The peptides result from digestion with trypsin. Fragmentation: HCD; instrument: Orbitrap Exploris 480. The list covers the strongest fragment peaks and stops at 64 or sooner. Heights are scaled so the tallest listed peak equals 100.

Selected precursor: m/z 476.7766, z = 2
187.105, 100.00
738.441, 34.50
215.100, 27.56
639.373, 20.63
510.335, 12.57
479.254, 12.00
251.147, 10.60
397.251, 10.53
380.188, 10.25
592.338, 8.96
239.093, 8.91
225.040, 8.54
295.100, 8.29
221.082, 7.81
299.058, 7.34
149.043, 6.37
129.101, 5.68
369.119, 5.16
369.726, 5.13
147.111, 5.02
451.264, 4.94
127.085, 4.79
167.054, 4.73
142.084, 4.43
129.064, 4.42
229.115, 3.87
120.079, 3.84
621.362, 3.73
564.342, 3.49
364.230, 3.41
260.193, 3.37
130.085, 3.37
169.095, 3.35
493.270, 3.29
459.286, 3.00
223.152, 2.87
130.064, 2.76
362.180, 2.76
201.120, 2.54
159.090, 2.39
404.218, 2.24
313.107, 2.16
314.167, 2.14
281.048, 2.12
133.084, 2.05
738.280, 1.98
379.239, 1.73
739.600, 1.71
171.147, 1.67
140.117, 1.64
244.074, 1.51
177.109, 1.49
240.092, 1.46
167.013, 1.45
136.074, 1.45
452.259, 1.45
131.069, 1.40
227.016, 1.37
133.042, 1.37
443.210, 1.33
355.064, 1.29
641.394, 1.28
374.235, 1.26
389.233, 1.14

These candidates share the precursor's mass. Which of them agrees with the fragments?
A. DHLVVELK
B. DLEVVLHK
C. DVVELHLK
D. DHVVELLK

The answer is C, DVVELHLK. Matches (b and y ions) = 3 for A, 3 for B, 10 for C and 2 for D.

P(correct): 99%
Ion assignments: y1-H2O = 129.101, y1-NH3 = 130.085, y1 = 147.111, a2 = 187.105, int(VE-CO) = 201.120, b2 = 215.100, int(LH-CO) = 223.152, int(VE) = 229.115, int(LH) = 251.147, y2 = 260.193, b3 = 314.167, int(ELH-H2O) = 362.180, int(LHL) = 364.230, y6++ = 369.726, y3-H2O = 379.239, int(ELH) = 380.188, y3 = 397.251, b4 = 443.210, int(VELH) = 479.254, int(ELHL) = 493.270, y4 = 510.335, y5-H2O = 621.362, y5 = 639.373, y6 = 738.441